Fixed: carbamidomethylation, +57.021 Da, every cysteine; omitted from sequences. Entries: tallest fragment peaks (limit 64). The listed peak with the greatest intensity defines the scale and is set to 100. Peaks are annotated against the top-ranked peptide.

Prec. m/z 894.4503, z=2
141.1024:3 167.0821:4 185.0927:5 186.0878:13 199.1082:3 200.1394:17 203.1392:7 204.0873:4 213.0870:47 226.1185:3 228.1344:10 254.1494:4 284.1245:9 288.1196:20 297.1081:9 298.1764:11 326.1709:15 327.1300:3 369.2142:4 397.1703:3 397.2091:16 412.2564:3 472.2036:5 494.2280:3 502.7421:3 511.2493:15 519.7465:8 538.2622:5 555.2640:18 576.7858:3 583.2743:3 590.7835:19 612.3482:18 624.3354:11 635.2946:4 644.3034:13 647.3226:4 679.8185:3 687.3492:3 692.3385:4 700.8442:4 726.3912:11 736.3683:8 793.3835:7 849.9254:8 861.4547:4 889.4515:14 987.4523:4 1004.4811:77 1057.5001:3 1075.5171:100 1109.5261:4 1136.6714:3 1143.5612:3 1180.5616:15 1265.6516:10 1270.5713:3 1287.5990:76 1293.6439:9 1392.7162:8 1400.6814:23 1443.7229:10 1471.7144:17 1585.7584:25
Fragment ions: y_2 203.1392, b_2 228.1344, b_5 612.3482, b_6 726.3912, b_7 889.4515, b_8 1004.4811, b_8++ 502.7421, b_9 1075.5171, b_9++ 538.2622, b_11 1287.5990, b_11++ 644.3034, b_12 1400.6814, b_12++ 700.8442, b_13 1471.7144, b_13++ 736.3683, b_14 1585.7584, b_14++ 793.3835, b_15++ 849.9254, b_8-NH3 987.4523, b_8-NH3++ 494.2280, b_9-H2O 1057.5001, b_11-NH3 1270.5713, b_11-H2O++ 635.2946, a_2 200.1394, a_7 861.4547, a_13 1443.7229, int PD-CO 185.0927, int AN 186.0878, int PD 213.0870, int DAP 284.1245, int PDI 326.1709, int APDI 397.2091, int IANI 412.2564, int PDIAN 511.2493, int PDIANI 624.3354
Match: INRLDNYDAPDIANIA
Confidence: almost certain, 99%
Alternatives: none found
Mods: none
Elemental formula: C77H122N22O27
Precursor error: +0.6 ppm
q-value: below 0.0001
Neutral mass: 1786.886 Da
Order taken from the database: I1-N2, R3-D5, P10-D11

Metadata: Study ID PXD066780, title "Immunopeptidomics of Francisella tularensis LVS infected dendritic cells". MHC-II (I-Ab) complexes were immunoprecipitated with Y-3P antibody, acid-eluted and cleaned by SCX and C18 solid-phase extraction. Bacterial pellets were lysed in SDC and digested with Lys-C/trypsin. Nano-LC C18 reversed phase with positive-mode HCD DDA on a Q Exactive. A protease was not used on the sample before the peptides were measured. Data acquired on Q Exactive.